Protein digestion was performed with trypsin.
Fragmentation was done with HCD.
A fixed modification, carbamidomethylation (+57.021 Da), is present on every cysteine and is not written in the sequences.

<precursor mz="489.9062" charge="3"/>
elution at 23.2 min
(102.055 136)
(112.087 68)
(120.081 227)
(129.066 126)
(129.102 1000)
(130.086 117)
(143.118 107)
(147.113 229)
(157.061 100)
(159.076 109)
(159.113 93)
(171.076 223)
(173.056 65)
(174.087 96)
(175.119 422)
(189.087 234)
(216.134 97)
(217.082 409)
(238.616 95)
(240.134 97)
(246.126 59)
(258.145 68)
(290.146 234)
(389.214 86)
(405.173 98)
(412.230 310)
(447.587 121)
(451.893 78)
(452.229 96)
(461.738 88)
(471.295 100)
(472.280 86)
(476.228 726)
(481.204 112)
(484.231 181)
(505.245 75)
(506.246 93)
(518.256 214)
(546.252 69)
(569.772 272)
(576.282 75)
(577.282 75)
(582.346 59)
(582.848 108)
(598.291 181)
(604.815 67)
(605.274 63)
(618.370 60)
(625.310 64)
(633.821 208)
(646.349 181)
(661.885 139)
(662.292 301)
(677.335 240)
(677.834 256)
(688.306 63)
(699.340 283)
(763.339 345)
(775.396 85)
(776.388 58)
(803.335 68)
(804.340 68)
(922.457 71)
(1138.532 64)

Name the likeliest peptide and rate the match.
- NSKSEFEKENQK (high)

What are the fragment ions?
147.113 = y1; 389.214 = y3; 518.256 = y4; 646.349 = y5; 775.396 = y6; 922.457 = y7; 461.738 = y7^2; 1138.532 = y9; 569.772 = y9^2; 633.821 = y10^2; 677.335 = y11^2; 451.893 = y11^3; 546.252 = b5; 129.102 = y1-H2O; 130.086 = y1-NH3; 258.145 = y2-NH3; 625.310 = y10-NH3^2; 174.087 = a2; 484.231 = parent-NH3^3; 102.055 = imm E; 120.081 = imm F; 452.229 = y11^3 13C; 677.834 = y11^2 13C